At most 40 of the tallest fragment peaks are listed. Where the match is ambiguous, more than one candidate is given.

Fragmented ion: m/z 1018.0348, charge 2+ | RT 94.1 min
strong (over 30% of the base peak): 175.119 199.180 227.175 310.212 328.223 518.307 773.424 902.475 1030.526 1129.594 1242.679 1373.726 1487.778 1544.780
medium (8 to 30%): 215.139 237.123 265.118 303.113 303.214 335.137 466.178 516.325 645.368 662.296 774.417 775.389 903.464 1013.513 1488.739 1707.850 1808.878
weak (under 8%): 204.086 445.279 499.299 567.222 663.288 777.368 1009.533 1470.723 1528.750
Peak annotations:
1030.526: y8
1129.594: y9
1242.679: y10
1544.780: y13
175.119: y1
199.180: a2
227.175: b2
328.223: b3
773.424: y6
310.212: b3-H2O
1373.726: y11
902.475: y7
237.123: int. TY-CO
516.325: y4
1707.850: y14
645.368: y5
303.214: y2
265.118: int. TY
335.137: int. YGN
466.178: int. YGNM
303.113: int. GNM
215.139: int. LT
499.299: y4-NH3
Suggested sequence: LLTYGNMLVQEQENVKR
Est. probability: 99%
PTMs: none
Formula: C88H147N25O28S
Theoretical neutral mass: 2034.0568 Da
Precursor error: -0.9 ppm
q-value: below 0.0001
Source protein: Ribulose bisphosphate carboxylase/oxygenase activase, chloroplastic (RCA11, D4N5G3)
Protein positions: 398-414
Observed mass: 2034.055 Da

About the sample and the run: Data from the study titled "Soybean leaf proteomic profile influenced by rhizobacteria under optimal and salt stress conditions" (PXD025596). The biological material was derived from Glycine max. Sample details: material: leaf; setting: growth chamber, vermiculite; time: 28 days after planting. Proteins were digested with trypsin. Instrument of acquisition: Q Exactive HF.